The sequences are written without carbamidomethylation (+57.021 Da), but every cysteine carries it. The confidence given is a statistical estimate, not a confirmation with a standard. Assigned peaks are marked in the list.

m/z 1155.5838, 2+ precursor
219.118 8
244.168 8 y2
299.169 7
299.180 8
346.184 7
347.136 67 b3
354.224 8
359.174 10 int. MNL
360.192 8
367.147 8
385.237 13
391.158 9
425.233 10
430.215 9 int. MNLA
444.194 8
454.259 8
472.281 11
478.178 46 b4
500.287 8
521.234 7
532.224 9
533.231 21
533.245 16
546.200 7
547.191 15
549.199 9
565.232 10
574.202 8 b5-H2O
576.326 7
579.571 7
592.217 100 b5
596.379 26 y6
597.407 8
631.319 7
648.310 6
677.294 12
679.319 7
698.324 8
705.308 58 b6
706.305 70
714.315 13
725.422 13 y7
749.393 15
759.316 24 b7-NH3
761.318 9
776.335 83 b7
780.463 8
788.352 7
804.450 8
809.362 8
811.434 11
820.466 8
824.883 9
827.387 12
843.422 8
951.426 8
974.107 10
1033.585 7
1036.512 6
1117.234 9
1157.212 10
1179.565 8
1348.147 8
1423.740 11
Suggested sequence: (fo)-NGFMNLALPFFAFSEPIAAPK
Reliability: 0.40
Alternatives: another sequence or form 0.60
Precursor neutral mass: 2309.153 Da

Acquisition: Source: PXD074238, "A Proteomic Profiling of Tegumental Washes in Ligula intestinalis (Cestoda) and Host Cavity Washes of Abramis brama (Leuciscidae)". Conditions of this sample: extract: PBS wash with protease inhibitors. The protease here was trypsin. The instrument was timsTOF Pro.